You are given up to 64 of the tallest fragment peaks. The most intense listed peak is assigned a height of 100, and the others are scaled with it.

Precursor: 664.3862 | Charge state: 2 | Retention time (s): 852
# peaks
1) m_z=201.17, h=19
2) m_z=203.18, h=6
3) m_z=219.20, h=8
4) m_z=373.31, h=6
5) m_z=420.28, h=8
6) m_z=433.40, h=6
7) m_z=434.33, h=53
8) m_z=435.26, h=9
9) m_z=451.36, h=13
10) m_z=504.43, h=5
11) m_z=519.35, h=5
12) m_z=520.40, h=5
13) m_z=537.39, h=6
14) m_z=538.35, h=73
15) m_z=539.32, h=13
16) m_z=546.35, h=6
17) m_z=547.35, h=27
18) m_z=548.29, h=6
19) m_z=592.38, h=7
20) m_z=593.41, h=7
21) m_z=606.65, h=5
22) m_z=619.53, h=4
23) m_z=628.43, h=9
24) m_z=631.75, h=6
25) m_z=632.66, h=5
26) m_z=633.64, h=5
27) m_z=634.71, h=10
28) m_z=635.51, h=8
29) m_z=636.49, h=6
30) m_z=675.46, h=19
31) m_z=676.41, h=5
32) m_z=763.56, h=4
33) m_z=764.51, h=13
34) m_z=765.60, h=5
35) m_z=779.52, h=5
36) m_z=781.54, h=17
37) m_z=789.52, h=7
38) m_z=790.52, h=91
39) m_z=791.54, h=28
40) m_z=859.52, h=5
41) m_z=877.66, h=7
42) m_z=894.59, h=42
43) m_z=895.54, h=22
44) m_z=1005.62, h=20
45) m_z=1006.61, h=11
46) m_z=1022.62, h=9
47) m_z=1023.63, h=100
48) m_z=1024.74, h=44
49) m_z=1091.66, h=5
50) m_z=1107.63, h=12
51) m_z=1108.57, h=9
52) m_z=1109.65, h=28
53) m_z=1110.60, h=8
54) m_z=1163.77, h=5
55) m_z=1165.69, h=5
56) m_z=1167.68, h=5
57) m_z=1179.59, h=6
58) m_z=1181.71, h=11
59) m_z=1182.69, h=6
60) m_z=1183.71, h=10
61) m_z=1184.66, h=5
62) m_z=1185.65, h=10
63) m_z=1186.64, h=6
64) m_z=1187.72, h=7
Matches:
- (itraq8)-AGIEDSK(itraq8) [0.75]
- (itraq8)-EALGDSK(itraq8) [0.20]
The evidence is split between these peptides.
Identified fragments for the first candidate:
b5 790.52
y2 538.35
y1-NH3 434.33
b5 iso1 791.54
y5 895.54
b4 675.46
y2 iso1 539.32
y4-H2O 764.51
y1 451.36
y1-NH3 iso1 435.26
b3 546.35
b6-H2O 859.52
b4 iso1 676.41
y4-H2O iso1 765.60

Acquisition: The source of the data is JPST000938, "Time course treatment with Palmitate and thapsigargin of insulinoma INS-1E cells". Sample origin: Rattus rattus. The enzyme used for digestion was trypsin. Tandem mass spectra were obtained on LTQ Orbitrap Velos by means of CID fragmentation. Fragments were measured at unit resolution, so match them within 0.5 m/z.